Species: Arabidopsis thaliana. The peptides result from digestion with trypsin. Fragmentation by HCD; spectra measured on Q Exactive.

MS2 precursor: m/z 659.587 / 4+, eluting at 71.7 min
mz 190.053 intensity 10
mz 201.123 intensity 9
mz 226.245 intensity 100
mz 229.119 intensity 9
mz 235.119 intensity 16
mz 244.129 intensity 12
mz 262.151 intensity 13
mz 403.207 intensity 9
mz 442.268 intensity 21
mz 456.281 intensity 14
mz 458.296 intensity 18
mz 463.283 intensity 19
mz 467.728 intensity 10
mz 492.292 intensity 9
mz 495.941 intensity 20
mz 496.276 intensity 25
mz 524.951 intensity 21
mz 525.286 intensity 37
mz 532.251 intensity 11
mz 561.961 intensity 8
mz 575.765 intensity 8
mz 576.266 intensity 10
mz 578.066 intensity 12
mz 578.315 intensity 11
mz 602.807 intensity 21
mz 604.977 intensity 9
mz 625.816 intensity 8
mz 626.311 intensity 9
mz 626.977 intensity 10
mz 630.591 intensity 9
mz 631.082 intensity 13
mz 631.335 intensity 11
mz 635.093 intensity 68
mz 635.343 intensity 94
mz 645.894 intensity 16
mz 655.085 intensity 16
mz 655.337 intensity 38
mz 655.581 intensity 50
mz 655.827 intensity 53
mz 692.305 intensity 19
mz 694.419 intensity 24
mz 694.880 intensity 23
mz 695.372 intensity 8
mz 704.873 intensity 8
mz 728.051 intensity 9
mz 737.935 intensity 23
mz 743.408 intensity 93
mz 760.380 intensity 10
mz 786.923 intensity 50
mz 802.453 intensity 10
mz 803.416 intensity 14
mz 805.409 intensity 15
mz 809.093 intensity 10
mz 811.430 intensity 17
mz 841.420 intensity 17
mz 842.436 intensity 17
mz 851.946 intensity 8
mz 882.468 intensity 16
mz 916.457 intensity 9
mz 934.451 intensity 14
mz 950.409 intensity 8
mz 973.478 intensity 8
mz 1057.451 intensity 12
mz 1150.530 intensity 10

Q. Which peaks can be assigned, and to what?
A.
458.296  y4
442.268  y8^2
694.880  y12^2
743.408  y13^2 +P
495.941  y13^3
786.923  y14^2 +S
524.951  y14^3
973.478  y17^2 +DEE
760.380  y20^3 +VSF
841.420  y22^3 +DK
229.119  b2 +ID
456.281  b4 +KV
805.409  b7 +SFD
403.207  b7^2
934.451  b8 +E
467.728  b8^2
532.251  b9^2 +E
1150.530  b10 +S
575.765  b10^2
645.894  y12-98^2
694.419  y13-98^2
737.935  y14-98^2
802.453  y15-98^2
842.436  y15-18^2
201.123  a2
635.093  precursor-98^4
655.085  precursor-18^4
655.337  precursor-17^4
244.129  internal DK
496.276  y13^3 M+1
525.286  y14^3 M+1
576.266  b10^2 M+1
635.343  precursor-98^4 M+1

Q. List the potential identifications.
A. IDKVSFDEESPPKLS(+79.97)PEAKPLTK, 99%

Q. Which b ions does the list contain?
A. b2, b4, b7, b8, b9 and b10.

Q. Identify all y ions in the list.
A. y4, y8, y12, y13, y14, y17, y20 and y22.

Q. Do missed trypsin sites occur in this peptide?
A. 2, on the C-terminal side of K3 and K13.